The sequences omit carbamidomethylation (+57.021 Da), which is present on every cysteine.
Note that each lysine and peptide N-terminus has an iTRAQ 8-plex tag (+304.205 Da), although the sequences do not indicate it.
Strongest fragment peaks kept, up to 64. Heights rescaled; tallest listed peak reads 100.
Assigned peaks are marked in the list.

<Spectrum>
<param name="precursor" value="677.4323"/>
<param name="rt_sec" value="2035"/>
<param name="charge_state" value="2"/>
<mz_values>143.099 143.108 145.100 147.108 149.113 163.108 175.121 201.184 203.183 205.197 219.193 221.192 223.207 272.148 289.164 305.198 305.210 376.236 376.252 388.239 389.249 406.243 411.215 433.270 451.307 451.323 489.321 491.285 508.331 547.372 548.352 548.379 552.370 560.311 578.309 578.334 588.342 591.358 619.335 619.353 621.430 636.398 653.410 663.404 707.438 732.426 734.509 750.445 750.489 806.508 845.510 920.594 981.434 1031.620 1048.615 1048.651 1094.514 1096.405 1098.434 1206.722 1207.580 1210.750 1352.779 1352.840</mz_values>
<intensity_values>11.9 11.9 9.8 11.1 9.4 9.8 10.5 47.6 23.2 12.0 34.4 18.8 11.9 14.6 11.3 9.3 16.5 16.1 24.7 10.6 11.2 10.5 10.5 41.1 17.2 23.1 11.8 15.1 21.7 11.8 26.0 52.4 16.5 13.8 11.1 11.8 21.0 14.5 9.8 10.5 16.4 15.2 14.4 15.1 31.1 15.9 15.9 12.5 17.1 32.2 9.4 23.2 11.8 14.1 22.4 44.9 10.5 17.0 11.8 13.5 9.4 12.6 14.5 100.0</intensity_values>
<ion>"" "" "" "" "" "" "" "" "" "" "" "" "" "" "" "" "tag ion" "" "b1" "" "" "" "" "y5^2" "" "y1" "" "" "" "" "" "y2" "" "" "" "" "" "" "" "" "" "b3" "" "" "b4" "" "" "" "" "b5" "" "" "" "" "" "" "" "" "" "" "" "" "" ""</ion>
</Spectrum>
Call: ALFAVPK
Confidence: very strong
Modifications: only the fixed ones
Theoretical neutral mass: 1352.8641 Da
Intensity explained: 20%
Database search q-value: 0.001
Protein: Cleavage and polyadenylation specificity factor subunit 5 (NUDT21, A0ABI7W0Y5)
Order taken from the database: none

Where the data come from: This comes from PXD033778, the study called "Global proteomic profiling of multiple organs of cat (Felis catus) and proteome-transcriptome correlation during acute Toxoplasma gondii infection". The sample was obtained from Felis catus. Recorded for this sample: time: 7 days post-infection. Proteolysis was carried out with trypsin. Instrument used: TripleTOF 5600.